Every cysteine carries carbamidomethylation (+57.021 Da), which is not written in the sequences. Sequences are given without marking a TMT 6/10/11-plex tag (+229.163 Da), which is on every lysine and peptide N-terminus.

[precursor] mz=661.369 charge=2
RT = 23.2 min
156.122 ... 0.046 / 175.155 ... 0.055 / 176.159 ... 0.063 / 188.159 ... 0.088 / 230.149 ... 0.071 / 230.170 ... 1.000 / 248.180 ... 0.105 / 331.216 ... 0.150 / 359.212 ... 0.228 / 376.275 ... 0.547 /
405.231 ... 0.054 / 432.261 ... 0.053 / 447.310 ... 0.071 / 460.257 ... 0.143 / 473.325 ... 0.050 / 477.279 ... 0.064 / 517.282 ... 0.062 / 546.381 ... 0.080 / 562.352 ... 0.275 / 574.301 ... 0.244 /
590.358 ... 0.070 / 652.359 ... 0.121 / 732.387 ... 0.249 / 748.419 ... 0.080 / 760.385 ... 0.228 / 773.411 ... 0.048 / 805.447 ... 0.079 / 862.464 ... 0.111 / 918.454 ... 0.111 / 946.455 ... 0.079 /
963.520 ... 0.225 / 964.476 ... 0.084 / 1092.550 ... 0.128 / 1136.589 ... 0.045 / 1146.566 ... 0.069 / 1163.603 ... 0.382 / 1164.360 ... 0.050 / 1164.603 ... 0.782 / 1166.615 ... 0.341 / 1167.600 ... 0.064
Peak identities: y1 376.275, y2 562.352, y4 805.447, y5 862.464, y6 963.520, b1 359.212, b2 460.257, b3 517.282, b4 574.301, b5 760.385, b6 946.455, a1 331.216, a2 432.261, a5 732.387, prec-H2O++ 652.359, cleaved tag 230.170
First choice: ETGGWWK
Chance of being right: 0.99
Formula: C57[13C]8H94N12[15N]2O15 | Theoretical neutral mass: 1320.7232 Da | Explained intensity: 56% | Cleavages seen: 6 of 6 | Protein's organism: Gallus gallus | Residues the ladder does not order: none

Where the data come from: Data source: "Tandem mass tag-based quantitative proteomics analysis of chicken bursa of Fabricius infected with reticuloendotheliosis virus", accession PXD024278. The material is from Gallus gallus. Experimental condition: strain: specific-pathogen-free chicken; material: bursa of Fabricius; fraction: 5. Proteolysis was carried out with trypsin. Recorded with HCD fragmentation (instrument: Q Exactive Plus).